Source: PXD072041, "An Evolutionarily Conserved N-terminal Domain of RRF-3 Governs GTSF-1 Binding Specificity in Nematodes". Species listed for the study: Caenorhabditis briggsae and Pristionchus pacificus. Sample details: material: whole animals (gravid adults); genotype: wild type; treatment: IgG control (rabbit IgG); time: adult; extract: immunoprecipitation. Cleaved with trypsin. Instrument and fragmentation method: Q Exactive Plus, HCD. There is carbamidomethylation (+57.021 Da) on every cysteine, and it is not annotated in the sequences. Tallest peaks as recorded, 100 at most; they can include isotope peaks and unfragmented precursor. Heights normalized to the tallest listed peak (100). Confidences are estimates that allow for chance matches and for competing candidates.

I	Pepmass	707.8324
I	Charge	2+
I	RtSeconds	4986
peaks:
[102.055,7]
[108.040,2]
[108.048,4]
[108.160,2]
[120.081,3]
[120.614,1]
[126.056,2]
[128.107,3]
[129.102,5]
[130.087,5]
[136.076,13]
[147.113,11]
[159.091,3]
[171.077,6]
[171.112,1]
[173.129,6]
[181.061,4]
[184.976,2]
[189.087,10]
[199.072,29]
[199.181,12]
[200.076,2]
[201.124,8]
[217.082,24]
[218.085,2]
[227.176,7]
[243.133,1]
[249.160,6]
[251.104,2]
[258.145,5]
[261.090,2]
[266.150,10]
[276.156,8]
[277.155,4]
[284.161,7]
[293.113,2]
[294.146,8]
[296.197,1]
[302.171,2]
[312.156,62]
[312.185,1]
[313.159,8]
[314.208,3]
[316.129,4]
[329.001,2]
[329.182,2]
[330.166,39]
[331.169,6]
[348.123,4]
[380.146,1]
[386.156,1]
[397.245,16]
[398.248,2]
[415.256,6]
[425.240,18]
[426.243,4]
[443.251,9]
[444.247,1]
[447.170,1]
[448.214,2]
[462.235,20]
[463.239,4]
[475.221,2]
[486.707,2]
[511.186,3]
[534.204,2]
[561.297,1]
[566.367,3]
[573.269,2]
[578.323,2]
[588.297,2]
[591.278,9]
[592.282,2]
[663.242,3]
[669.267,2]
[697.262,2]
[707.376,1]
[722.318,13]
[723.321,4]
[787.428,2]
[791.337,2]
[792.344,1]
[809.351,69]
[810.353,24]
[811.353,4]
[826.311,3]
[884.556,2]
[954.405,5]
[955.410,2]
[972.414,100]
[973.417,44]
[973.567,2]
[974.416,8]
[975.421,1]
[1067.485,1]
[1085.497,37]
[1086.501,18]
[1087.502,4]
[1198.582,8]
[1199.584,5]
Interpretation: ESLLYSMEWEK (prob. 99%)
Elemental formula: C64H95N13O21S | Monoisotopic mass: 1413.6486 Da | Precursor mass error: +1.2 ppm | Bond coverage: 9 of 10
Fragment annotation:
- a1, 102.055
- y1-H2O, 129.102
- y1-NH3, 130.087
- imm Y, 136.076
- y1, 147.113
- imm W, 159.091
- int. SL-CO, 173.129
- a2, 189.087
- b2-H2O, 199.072
- int. LL-CO, 199.181
- b2-H2O isotope, 200.076
- int. SL, 201.124
- b2, 217.082
- b2 isotope, 218.085
- int. LL, 227.176
- int. LY-CO, 249.160
- int. YS, 251.104
- y2-H2O, 258.145
- int. ME, 261.090
- y2, 276.156
- int. LY, 277.155
- int. SLL-H2O, 296.197
- a3, 302.171
- b3-H2O, 312.156
- b3-H2O isotope, 313.159
- int. SLL, 314.208
- int. EW, 316.129
- b3, 330.166
- b3 isotope, 331.169
- int. SME, 348.123
- a4, 415.256
- b4-H2O, 425.240
- b4-H2O isotope, 426.243
- b4, 443.251
- int. MEW, 447.170
- y3, 462.235
- y3 isotope, 463.239
- y7++, 486.707
- int. YSME, 511.186
- int. SMEW, 534.204
- y4-H2O, 573.269
- y4, 591.278
- y4 isotope, 592.282
- y5, 722.318
- y5 isotope, 723.321
- y6-H2O, 791.337
- y6-H2O isotope, 792.344
- y6, 809.351
- y6 isotope, 810.353
- y6 2nd isotope, 811.353
- y7-H2O, 954.405
- y7-H2O isotope, 955.410
- y7, 972.414
- y7 isotope, 973.417
- y7 2nd isotope, 974.416
- y7 3rd isotope, 975.421
- y8-H2O, 1067.485
- y8, 1085.497
- y8 isotope, 1086.501
- y8 2nd isotope, 1087.502
- y9, 1198.582
- y9 isotope, 1199.584